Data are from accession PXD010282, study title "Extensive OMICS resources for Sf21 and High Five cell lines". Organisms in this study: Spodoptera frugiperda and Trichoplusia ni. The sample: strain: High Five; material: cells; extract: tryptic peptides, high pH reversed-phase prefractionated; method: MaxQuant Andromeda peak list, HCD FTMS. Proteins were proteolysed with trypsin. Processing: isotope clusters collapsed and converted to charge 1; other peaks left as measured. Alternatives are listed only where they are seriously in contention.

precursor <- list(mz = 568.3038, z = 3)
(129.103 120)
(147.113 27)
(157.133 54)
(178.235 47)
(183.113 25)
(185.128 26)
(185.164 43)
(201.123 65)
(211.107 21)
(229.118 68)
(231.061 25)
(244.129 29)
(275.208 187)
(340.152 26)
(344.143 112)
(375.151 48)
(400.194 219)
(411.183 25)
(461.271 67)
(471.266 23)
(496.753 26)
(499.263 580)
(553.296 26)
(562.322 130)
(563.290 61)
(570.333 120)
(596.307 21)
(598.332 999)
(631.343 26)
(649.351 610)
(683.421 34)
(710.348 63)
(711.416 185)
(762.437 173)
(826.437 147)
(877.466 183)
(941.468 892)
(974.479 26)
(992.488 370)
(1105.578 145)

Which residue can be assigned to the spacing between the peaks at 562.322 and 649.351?
They sit 87.029 apart, and that matches serine (S) (residue mass 87.032).

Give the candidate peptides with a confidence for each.
RNEVVLDDLSTADKK
Certainty: 99%
Lower-ranked matches: none close

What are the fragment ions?
598.332: b5; 941.468: b8; 649.351: y6; 499.263: b4; 992.488: y9; 400.194: b3; 275.208: y2; 711.416: b6; 877.466: y8; 762.437: y7; 826.437: b7; 1105.578: y10; 562.322: y5; 129.103: y1-H2O; 570.333: a5; 344.143: internal LDD; 229.118: internal EV; 461.271: y4; 201.123: internal LS; 375.151: internal STAD; 683.421: a6; 244.129: internal DK; 147.113: y1; 631.343: y6-H2O; 974.479: y9-H2O; 553.296: y10^2+; 496.753: y9^2+; 183.113: internal LS-H2O; 231.061: internal DD; 471.266: a4; 211.107: internal EV-H2O

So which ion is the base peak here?
The peak at m/z 598.332 is the ion b5, which here means the first 5 residues (RNEVV), charge 1+.

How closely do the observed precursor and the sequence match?
The error is -0.1 ppm relative to the theoretical m/z of 568.3039.